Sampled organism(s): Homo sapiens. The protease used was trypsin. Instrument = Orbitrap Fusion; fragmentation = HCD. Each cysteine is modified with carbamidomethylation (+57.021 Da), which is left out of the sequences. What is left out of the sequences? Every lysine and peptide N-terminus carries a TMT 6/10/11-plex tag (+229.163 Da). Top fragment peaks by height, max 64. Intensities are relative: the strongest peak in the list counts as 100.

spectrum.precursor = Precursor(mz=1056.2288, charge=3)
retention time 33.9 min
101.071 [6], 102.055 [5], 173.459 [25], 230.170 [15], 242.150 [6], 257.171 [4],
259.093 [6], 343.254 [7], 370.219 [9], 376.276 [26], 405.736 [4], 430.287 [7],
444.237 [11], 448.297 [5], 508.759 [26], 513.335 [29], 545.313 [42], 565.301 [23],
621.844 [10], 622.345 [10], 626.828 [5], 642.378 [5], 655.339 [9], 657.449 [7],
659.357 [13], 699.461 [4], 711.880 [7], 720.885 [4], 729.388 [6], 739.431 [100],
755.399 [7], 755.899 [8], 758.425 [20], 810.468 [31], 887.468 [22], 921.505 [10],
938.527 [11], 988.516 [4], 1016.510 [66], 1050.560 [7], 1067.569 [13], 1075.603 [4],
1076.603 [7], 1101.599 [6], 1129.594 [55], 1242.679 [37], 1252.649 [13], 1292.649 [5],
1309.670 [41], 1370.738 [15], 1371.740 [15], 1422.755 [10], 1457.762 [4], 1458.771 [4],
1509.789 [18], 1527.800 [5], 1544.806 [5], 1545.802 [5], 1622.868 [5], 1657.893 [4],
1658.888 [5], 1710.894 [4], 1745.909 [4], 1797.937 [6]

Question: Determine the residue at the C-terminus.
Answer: Lysine, K.

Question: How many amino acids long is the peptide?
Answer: The peptide is 25 residues long.

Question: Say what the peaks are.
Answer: y1 376.276, y2 513.335, y2^2 257.171, y3 642.378, y4 739.431, y4^2 370.219, y5 810.468, y5^2 405.736, y6 938.527, y7 1067.569, y9 1252.649, y9^2 626.828, y10 1309.670, y10^2 655.339, y11 1422.755, y11^2 711.880, y12 1509.789, y12^2 755.399, y13 1622.868, b1 343.254, b2 430.287, b3 545.313, b4 659.357, b5 758.425, b6 887.468, b7 1016.510, b8 1129.594, b9 1242.679, b10 1370.738, b11 1457.762, b12 1544.806, b13 1657.893, y6-NH3 921.505, y10-NH3 1292.649, a7 988.516, a8 1101.599, parent-NH3^3 1050.560, internal-LQ 242.150, internal-EE 259.093, imm(Q) 101.071, imm(E) 102.055, intact tag 230.170, y12^2 iso1 755.899, b10 iso1 1371.740, b11 iso1 1458.771, b12 iso1 1545.802, b13 iso1 1658.888

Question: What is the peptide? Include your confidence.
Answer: LSN[Deamidated]NVEELLQSSLSLGGQEQAPEHK
Confidence in the match: 0.98
Competing matches: none close

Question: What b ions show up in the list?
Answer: b1, b2, b3, b4, b5, b6, b7, b8, b9, b10, b11, b12 and b13.

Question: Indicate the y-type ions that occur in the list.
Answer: y1, y2, y3, y4, y5, y6, y7, y9, y10, y11, y12 and y13.